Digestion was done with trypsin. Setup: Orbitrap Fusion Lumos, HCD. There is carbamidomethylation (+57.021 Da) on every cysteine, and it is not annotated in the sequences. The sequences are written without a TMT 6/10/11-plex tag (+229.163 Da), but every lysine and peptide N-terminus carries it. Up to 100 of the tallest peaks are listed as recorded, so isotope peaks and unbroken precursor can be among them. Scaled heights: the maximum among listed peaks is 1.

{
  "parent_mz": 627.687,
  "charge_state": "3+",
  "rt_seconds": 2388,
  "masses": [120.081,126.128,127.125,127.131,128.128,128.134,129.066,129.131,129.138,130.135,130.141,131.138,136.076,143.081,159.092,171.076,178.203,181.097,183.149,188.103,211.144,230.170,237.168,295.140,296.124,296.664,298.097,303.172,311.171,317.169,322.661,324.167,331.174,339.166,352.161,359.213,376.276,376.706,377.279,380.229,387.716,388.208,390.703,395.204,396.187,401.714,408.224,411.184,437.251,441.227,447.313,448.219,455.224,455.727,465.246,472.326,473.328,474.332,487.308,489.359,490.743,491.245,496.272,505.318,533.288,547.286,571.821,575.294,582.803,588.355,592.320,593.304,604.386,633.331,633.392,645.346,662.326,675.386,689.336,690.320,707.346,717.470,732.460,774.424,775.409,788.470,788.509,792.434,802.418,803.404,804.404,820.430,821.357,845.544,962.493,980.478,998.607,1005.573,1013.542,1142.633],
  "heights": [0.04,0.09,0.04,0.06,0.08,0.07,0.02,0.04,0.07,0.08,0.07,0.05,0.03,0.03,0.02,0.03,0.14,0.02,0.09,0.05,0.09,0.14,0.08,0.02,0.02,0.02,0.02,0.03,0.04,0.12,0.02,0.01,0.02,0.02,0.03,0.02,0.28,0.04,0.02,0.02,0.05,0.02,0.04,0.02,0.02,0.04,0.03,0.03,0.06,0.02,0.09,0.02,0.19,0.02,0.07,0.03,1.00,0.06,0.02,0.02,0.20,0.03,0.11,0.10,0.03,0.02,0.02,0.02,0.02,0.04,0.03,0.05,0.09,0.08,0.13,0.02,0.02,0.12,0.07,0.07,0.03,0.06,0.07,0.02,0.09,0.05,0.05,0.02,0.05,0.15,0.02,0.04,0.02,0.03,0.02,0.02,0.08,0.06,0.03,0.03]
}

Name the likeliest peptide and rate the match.
#1 EHHFEAIALVEK (highly likely)

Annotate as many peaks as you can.
m/z 376.276: y1
m/z 490.743: b6^2
m/z 455.224: b5^2
m/z 230.170: intact tag
m/z 317.169: b3^2
m/z 496.272: b2
m/z 505.318: y2
m/z 126.128: tag reporter
m/z 604.386: y3
m/z 633.331: b3
m/z 128.128: tag reporter
m/z 130.135: tag reporter
m/z 129.138: tag reporter
m/z 128.134: tag reporter
m/z 130.141: tag reporter
m/z 127.131: tag reporter
m/z 717.470: y4
m/z 788.509: y5
m/z 131.138: tag reporter
m/z 129.131: tag reporter
m/z 127.125: tag reporter
m/z 390.703: b4^2
m/z 120.081: imm. F
m/z 491.245: b6^2 M+1
m/z 455.727: b5^2 M+1
m/z 582.803: b8^2
m/z 547.286: b7^2
m/z 359.213: b1
m/z 377.279: y1 M+1
m/z 980.478: b6
m/z 487.308: y2-H2O

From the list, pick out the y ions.
y1, y2, y3, y4 and y5.